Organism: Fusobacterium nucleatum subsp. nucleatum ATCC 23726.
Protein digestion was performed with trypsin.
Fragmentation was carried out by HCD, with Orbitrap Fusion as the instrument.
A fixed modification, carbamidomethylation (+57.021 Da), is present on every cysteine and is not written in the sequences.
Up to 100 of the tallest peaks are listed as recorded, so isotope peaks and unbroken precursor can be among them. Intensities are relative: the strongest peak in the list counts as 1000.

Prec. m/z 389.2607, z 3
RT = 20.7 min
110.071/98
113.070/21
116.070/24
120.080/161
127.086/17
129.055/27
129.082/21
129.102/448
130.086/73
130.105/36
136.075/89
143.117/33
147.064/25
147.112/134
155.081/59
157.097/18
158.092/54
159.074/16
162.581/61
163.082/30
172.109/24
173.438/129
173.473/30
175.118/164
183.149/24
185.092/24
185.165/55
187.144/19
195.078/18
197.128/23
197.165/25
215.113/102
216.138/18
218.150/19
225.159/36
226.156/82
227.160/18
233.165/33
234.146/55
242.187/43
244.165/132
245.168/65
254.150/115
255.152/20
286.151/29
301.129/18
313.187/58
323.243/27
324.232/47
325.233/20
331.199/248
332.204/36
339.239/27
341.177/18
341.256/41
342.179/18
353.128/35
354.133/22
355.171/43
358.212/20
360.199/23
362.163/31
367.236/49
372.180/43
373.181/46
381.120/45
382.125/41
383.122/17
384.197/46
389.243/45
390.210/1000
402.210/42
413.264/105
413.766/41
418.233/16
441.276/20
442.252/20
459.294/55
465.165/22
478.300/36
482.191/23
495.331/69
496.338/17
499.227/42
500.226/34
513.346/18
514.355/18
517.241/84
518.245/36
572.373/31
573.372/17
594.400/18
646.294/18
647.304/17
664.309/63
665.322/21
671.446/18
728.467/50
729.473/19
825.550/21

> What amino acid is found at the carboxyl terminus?
Lysine, written K.

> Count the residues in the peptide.
Peptide length = 11 residues.

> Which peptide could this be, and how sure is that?
KLVPGVLKPSK (almost certain)

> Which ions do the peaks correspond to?
y1: 147.112
y2: 234.146
y3: 331.199
y4: 459.294
y5: 572.373
y6: 671.446
y7: 728.467
y8 2+: 413.264
b2: 242.187
b3: 341.256
b5: 495.331
b6: 594.400
y1-H2O: 129.102
y1-NH3: 130.086
y2-H2O: 216.138
y3-H2O: 313.187
y3-H2O 2+: 157.097
b2-NH3: 225.159
b3-H2O: 323.243
b3-NH3: 324.232
b5-NH3: 478.300
internal VPG: 254.150
internal LKP: 339.239
internal LVPG: 367.236
y1-H2O 13C: 130.105
internal VPG 13C: 255.152
b3-NH3 13C: 325.233
y3 13C: 332.204
y8 2+ 13C: 413.766
b5 13C: 496.338
y5 13C: 573.372
y7 13C: 729.473

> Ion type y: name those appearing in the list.
y1, y2, y3, y4, y5, y6, y7 and y8.

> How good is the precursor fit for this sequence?
Taking 389.2604 as the calculated m/z, the error equals +0.7 ppm.